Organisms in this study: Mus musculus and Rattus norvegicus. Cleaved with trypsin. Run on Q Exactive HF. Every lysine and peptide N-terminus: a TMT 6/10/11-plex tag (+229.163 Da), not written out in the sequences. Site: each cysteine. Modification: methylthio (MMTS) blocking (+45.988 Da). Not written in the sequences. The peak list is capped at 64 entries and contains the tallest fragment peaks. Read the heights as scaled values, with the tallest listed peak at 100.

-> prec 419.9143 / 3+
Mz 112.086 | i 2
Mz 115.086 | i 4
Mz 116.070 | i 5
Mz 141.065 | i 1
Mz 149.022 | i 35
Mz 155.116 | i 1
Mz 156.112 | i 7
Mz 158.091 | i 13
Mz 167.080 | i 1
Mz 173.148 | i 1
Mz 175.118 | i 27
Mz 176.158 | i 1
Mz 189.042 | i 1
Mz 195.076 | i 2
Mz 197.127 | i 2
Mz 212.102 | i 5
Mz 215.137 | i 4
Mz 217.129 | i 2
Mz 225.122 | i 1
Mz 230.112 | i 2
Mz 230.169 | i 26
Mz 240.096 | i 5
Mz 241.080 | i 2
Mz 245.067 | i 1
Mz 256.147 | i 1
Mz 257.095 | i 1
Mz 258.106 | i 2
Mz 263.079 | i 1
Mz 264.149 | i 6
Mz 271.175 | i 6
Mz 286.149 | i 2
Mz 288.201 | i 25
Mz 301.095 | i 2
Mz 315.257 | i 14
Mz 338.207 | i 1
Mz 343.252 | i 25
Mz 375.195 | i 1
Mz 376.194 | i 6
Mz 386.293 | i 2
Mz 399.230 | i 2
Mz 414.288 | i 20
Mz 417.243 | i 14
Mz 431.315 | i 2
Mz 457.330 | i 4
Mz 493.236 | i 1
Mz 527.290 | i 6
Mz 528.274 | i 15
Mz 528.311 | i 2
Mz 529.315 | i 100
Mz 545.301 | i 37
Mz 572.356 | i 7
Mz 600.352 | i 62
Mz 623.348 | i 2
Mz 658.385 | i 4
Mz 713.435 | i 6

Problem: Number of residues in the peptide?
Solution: 9 residues.

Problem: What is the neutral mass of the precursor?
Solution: M = (m/z − 1.00728) × 3 = 1256.721 Da.

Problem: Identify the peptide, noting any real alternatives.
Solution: LADALQELR (0.99)

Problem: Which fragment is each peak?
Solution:
  529.32 b(3)
  600.35 b(4)
  545.30 y(4)
  175.12 y(1)
  230.17 whole tag
  288.20 y(2)
  343.25 b(1)
  414.29 b(2)
  528.27 y(4)-NH3
  417.24 y(3)
  315.26 a(1)
  158.09 y(1)-NH3
  572.36 a(4)
  527.29 y(4)-H2O
  271.18 y(2)-NH3
  264.15 y(4)-H2O++
  713.44 b(5)
  240.10 int. QE-H2O
  658.39 y(5)
  386.29 a(2)
  399.23 y(3)-H2O
  258.11 int. QE
  230.11 int. QE-CO
  112.09 immonium R-NH3

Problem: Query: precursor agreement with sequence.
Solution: theoretical_mz=419.9170; error=-6.4 ppm.